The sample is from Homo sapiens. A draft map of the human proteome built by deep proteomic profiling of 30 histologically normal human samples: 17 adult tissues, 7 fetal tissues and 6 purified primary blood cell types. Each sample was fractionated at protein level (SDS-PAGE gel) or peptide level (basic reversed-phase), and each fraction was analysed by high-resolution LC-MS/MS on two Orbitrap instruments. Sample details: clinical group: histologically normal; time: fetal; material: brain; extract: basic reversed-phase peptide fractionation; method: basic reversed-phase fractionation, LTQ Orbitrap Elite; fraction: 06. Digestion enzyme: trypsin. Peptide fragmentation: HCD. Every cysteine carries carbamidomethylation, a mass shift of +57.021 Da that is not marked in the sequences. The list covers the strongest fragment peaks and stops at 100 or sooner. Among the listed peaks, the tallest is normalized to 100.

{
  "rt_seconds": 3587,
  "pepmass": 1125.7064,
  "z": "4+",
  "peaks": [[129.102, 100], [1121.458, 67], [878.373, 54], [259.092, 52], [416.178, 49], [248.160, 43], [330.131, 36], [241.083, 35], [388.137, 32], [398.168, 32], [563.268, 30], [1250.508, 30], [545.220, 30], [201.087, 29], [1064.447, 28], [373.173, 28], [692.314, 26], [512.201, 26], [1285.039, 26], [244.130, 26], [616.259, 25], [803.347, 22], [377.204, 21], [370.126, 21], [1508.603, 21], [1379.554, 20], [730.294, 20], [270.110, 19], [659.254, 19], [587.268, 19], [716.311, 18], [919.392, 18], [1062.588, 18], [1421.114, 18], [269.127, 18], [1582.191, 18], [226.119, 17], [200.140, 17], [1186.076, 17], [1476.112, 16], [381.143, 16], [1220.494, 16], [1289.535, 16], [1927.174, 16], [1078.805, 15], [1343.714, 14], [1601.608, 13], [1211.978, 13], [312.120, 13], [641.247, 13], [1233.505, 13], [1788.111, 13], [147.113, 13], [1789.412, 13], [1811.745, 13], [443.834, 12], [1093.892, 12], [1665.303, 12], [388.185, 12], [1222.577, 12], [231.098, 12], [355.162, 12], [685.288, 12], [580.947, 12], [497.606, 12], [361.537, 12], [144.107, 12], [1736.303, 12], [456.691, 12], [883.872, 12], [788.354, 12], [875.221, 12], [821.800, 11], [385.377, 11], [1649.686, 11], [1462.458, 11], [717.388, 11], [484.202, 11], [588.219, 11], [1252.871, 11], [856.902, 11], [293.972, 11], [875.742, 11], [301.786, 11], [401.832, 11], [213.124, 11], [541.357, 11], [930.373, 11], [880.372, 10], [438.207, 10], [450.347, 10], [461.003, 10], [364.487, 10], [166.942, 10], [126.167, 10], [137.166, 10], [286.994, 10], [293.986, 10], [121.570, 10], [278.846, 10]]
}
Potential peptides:
#1 [Carbamyl]-DKEEAEEEEAAEEEEAAKEESEEAKEEEEGGEGEEGEETK (0.90)
Theoretical neutral mass: 4498.7911 Da | Intensity explained: 44% | Protein match: Neurofilament light polypeptide (NEFL, P07196) | Location: 482-521 | Organism: Homo sapiens | Precursor neutral mass: 4498.796 Da
What each peak is:
mz,ion
129.102,y(1)-H2O
147.113,y(1)
248.160,y(2)
269.127,b(2)-H2O
270.110,b(2)-NH3
312.120,EEA-H2O internal
330.131,EEA internal
370.126,EEE-H2O internal
377.204,y(3)
388.137,EEE internal
388.185,a(3)
398.168,b(3)-H2O
416.178,b(3)
545.220,b(4)
563.268,y(5)
616.259,b(5)
692.314,y(6)
803.347,y(7)-H2O
878.373,y(8)
880.372,y(24) 3+
1064.447,y(10)
1121.458,y(11)
1211.978,y(22)-NH3 2+
1220.494,y(22) 2+
1250.508,y(12)
1379.554,y(13)
1476.112,y(27)-NH3 2+
1508.603,y(14)
1811.745,b(32) 2+